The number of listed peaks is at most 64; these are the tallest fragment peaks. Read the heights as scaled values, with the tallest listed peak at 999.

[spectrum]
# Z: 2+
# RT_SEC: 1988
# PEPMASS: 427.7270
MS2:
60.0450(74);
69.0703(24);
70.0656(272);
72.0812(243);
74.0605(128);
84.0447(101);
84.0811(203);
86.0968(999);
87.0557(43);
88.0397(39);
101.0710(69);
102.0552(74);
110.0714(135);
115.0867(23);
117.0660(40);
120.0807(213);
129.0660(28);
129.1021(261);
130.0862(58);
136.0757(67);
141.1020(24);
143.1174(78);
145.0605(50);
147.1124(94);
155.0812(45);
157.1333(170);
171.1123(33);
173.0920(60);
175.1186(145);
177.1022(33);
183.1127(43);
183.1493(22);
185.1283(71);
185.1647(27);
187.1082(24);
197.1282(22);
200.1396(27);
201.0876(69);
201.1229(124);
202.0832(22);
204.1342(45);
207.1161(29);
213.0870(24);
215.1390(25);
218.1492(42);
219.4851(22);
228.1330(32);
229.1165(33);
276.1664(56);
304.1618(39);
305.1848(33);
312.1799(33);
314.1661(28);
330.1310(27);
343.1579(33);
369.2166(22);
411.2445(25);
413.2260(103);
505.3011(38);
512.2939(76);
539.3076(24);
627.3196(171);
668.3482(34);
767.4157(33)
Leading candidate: NLDSIHR (prob. 0.75)
Observed mass: 853.439 Da
Marked peaks:
m/z 60.0450: S immonium
m/z 86.0968: L/I immonium
m/z 87.0557: a1
m/z 88.0397: D immonium
m/z 110.0714: H immonium
m/z 175.1186: y1
m/z 200.1396: a2
m/z 228.1330: b2
m/z 312.1799: y2
m/z 314.1661: y5 2+
m/z 343.1579: b3
m/z 512.2939: y4
m/z 627.3196: y5
Probably mixed in: ALAEEVEQVHR, 3+, precursor 427.56. Ions: b2 185.1283, y3 411.2445, y4 539.3076, y5 668.3482, y6 767.4157

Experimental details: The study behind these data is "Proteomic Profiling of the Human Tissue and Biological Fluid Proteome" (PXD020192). This one is from Homo sapiens. Sample details: material: frontal cortex; clinical group: normal. Proteins were subjected to digestion with trypsin. Fragment spectra were generated by HCD and measured on Q Exactive HF.